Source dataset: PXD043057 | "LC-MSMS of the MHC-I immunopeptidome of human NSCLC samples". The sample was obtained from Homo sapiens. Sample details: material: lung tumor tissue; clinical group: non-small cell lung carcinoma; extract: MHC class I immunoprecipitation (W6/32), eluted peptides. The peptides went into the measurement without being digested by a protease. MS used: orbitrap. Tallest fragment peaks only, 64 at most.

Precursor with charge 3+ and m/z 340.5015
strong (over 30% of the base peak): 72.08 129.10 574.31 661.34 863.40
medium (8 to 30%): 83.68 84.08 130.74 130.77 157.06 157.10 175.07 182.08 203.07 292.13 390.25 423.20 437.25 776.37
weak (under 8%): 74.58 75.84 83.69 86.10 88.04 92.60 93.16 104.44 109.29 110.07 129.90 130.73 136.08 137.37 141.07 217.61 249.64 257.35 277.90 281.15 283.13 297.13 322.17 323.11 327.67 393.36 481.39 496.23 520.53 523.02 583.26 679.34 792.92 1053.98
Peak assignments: 182.08 y1 +Y; 281.15 y2 +V; 437.25 y3 +R; 574.31 y4 +H; 661.34 y5 +S; 776.37 y6 +D; 863.40 y7 +S; 157.10 b2 +GV; 322.17 y5-H2O++; 423.20 y7-H2O++; 129.10 a2; 175.07 internal SD-CO; 203.07 internal SD; 72.08 imm V; 88.04 imm D; 110.07 imm H; 136.08 imm Y
Match: GVSDSHRVY, 99%
PTMs: none | Calculated mass: 1018.4832 Da | Share of listed intensity explained: 70% | Bonds covered: 7 of 8 | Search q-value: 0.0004 | Protein match: Liprin-beta-2 (PPFIBP2, Q8ND30) | Residues the ladder does not order: G1-V2